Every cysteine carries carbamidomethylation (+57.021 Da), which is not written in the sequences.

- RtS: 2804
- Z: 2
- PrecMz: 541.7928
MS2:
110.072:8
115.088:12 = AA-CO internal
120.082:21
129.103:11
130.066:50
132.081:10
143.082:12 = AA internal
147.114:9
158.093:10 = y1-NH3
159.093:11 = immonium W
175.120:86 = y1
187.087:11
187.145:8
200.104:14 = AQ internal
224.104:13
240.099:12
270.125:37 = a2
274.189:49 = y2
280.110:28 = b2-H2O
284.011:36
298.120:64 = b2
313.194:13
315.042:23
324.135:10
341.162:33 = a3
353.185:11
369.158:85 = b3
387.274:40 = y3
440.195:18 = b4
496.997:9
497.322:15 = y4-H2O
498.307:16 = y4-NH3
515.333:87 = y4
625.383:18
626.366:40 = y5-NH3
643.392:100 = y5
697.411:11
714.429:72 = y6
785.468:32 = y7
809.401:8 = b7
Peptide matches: {"[Gln->pyro-Glu]-QWAAQQLVR": 0.99}
Modifications: cyclisation to pyroglutamate on the N-terminus
Monoisotopic mass: 1081.5669 Da
Precursor mass error: +3.8 ppm
Bond coverage: 7 of 8
From protein: Probable E3 ubiquitin-protein ligase HERC1 (HERC1, Q15751)
Position in protein: 3385-3393
Organism: Homo sapiens
Neutral mass: 1081.571 Da

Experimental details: Derived from Homo sapiens. Digestion protease: trypsin. Tandem mass spectra were obtained by HCD.